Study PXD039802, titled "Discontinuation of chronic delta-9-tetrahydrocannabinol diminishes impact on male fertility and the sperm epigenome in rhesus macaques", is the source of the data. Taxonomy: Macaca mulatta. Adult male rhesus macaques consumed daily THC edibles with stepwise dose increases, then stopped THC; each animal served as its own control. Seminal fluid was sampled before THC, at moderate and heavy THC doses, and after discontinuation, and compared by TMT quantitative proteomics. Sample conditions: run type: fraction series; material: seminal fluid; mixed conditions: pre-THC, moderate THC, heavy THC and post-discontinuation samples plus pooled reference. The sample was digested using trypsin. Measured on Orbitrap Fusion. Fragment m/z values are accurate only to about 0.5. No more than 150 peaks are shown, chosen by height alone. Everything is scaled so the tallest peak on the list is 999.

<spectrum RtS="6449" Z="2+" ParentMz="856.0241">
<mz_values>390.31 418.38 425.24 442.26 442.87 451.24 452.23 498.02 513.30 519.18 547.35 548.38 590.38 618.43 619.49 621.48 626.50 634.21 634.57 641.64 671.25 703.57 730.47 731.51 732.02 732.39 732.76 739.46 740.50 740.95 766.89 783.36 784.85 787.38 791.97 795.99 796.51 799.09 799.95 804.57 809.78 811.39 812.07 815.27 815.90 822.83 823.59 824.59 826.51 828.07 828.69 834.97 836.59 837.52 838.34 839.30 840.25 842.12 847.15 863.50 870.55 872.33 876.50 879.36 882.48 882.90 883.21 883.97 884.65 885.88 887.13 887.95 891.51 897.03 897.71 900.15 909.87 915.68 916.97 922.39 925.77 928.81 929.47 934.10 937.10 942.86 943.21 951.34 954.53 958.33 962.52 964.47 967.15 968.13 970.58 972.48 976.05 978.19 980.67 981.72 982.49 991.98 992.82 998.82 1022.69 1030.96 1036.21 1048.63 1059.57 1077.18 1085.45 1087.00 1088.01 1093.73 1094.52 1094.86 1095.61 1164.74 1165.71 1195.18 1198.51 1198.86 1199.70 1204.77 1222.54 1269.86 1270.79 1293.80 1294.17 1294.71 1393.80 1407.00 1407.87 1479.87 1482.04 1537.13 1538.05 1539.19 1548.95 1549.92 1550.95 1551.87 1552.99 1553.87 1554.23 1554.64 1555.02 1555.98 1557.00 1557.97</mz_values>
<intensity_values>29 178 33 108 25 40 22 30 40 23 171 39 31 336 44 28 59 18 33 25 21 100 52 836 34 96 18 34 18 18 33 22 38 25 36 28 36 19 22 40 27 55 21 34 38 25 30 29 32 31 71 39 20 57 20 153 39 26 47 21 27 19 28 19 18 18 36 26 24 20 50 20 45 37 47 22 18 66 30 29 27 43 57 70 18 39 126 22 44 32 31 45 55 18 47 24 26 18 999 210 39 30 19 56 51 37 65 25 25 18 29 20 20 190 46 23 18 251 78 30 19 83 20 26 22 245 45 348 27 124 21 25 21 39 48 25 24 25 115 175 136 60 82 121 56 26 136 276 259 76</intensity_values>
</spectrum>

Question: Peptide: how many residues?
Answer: Residues: 14.

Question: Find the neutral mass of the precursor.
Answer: By the relation M = (m/z − 1.00728) × 2, M is 1710.034 Da.

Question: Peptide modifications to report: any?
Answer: Yes. Modification entry: a TMTpro tag on the N-terminus.

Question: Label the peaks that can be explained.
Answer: y4 = 442.26, y5 = 513.30, y6 = 626.50, y7 = 739.46, y8 = 826.51, y10 = 980.67, y11 = 1093.73, y12 = 1164.74, y13 = 1293.80, b1 = 418.38, b2 = 547.35, b3 = 618.43, b4 = 731.51, b9 = 1198.86, b10 = 1269.86, b12 = 1479.87, a1 = 390.31, a3 = 590.38, a4 = 703.57, b2 isotope = 548.38, b3 isotope = 619.49, y7 isotope = 740.50, y10 isotope = 981.72, y12 isotope = 1165.71, b9 isotope = 1199.70, b10 isotope = 1270.79

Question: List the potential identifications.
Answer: (+304.21)-LEALPGSLLAPLGR [0.99]